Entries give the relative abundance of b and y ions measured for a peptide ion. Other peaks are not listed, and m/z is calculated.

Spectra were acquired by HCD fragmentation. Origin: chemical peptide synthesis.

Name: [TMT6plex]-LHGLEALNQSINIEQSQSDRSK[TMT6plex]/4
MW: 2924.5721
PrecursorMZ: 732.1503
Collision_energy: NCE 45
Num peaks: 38
240.660 48 b2^2+
269.171 71 b3^2+
310.208 23 y3^2+
325.713 40 b4^2+
343.254 44 b1
367.722 2 y4^2+
376.276 28 y1
390.234 100 b5^2+
411.238 3 y5^2+
425.753 88 b6^2+
463.308 18 y2
475.267 3 y6^2+
480.313 41 b2
482.295 4 b7^2+
518.783 7 y7^2+
537.335 90 b3
574.306 7 y13^3+
582.812 15 y8^2+
619.409 14 y3
647.333 19 y9^2+
650.419 36 b4
703.875 16 y10^2+
734.436 3 y4
760.897 22 y11^2+
779.461 57 b5
817.439 9 y12^2+
821.468 6 y5
850.498 44 b6
860.955 9 y13^2+
949.526 4 y6
963.582 9 b7
1036.558 10 y7
1077.625 7 b8
1164.617 9 y8
1275.659 4 b21^2+
1293.660 14 y9
1406.744 3 y10
1520.787 4 y11

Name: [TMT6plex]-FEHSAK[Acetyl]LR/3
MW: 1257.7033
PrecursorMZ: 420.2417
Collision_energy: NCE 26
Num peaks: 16
175.119 16 y1
229.658 1 y3^2+
265.176 3 y4^2+
288.203 10 y2
322.174 77 b3^2+
365.690 38 b4^2+
377.222 13 y6^2+
401.208 6 b5^2+
458.309 36 y3
486.261 10 b6^2+
506.281 100 b2
529.346 56 y4
542.803 4 b7^2+
616.378 89 y5
643.340 13 b3
753.437 2 y6

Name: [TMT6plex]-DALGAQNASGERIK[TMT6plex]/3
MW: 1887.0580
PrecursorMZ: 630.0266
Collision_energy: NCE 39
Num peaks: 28
323.234 56 y3^2+
345.197 100 b1
376.276 91 y1
387.755 3 y4^2+
416.234 53 b2
459.782 9 y6^2+
489.360 45 y2
495.301 12 y7^2+
529.318 45 b3
552.322 8 y8^2+
586.340 53 b4
616.351 12 y9^2+
645.461 5 y3
651.870 10 y10^2+
657.377 41 b5
680.381 33 y11^2+
700.360 15 b12^2+
736.923 20 y12^2+
756.902 4 b13^2+
772.441 44 y13^2+
785.435 19 b6
831.525 3 y5
899.478 8 b7
918.557 7 y6
970.516 4 b8
989.594 3 y7
1057.548 2 b9
1103.637 4 y8

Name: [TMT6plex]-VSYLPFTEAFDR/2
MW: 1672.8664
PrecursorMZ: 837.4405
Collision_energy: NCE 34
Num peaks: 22
175.119 96 y1
290.146 4 y2
329.239 69 b1
416.271 38 b2
437.214 3 y3
508.251 37 y4
579.334 66 b3
637.294 3 y5
692.418 100 b4
738.342 4 y6
789.471 2 b5
885.410 3 y7
936.539 9 b6
982.463 53 y8
1037.587 4 b7
1095.547 13 y9
1166.630 9 b8
1237.667 6 b9
1258.610 9 y10
1345.642 35 y11
1384.735 1 b10
1499.762 11 b11

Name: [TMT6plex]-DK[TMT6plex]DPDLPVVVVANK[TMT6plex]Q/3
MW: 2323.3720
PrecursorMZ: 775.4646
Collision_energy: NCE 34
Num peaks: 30
147.076 2 y1
345.197 5 b1
351.731 2 b2^2+
409.245 78 b3^2+
457.771 2 b4^2+
504.334 7 y2
515.284 100 b5^2+
543.348 2 y8^2+
571.827 41 b6^2+
618.377 19 y3
620.353 33 b7^2+
669.887 58 b8^2+
689.414 39 y4
705.930 3 y11^2+
719.421 53 b9^2+
768.956 26 b10^2+
788.483 29 y5
817.482 10 b3
818.490 9 b11^2+
854.008 2 b12^2+
887.551 21 y6
986.620 13 y7
1029.562 12 b5
1142.646 10 b6
1182.741 10 y9
1295.825 5 y10
1338.767 2 b8
1437.835 1 b9
1507.905 4 y12
1536.904 1 b10

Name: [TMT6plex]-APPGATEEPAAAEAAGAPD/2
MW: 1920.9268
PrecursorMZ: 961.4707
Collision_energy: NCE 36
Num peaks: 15
231.098 100 y2
301.207 23 b1
302.135 5 y3
398.260 6 b2
552.334 5 b4
623.371 26 b5
724.419 16 b6
853.462 20 b7
982.504 89 b8
1079.557 1 b9
1150.594 9 b10
1221.631 9 b11
1292.668 4 b12
1421.711 3 b13
1620.807 1 b16

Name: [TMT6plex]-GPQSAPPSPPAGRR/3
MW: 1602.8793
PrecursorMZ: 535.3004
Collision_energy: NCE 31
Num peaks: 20
175.119 12 y1
278.669 4 y5^2+
287.192 3 b1
327.196 57 y6^2+
370.712 2 y7^2+
419.238 7 y8^2+
467.764 78 y9^2+
503.283 5 y10^2+
512.303 7 b3
556.331 18 y5
599.335 24 b4
653.384 24 y6
659.355 4 y13^2+
670.372 100 b5
715.391 8 b13^2+
740.416 9 y7
767.425 2 b6
837.469 28 y8
934.522 11 y9
951.510 18 b8

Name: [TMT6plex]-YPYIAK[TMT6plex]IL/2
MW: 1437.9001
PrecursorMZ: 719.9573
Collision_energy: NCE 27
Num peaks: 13
393.234 100 b1
490.286 2 b2
523.844 6 y7^2+
597.868 21 b6^2+
602.444 5 y3
653.350 4 b3
654.410 49 b7^2+
673.481 9 y4
766.434 6 b4
786.565 4 y5
837.471 3 b5
949.628 3 y6
1046.681 72 y7

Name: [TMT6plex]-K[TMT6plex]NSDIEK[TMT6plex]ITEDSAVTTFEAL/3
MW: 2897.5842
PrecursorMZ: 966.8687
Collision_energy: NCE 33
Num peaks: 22
132.102 23 y1
203.139 21 y2
294.218 2 b1^2+
452.269 26 b4^2+
508.811 4 b5^2+
573.332 11 b6^2+
580.298 2 y5
587.428 6 b1
751.961 21 b7^2+
808.503 26 b8^2+
859.027 13 b9^2+
903.530 17 b4
923.548 21 b10^2+
981.062 59 b11^2+
1024.578 28 b12^2+
1060.096 96 b13^2+
1109.630 100 b14^2+
1145.657 6 b6
1160.154 36 b15^2+
1210.678 19 b16^2+
1284.212 6 b17^2+
1348.734 13 b18^2+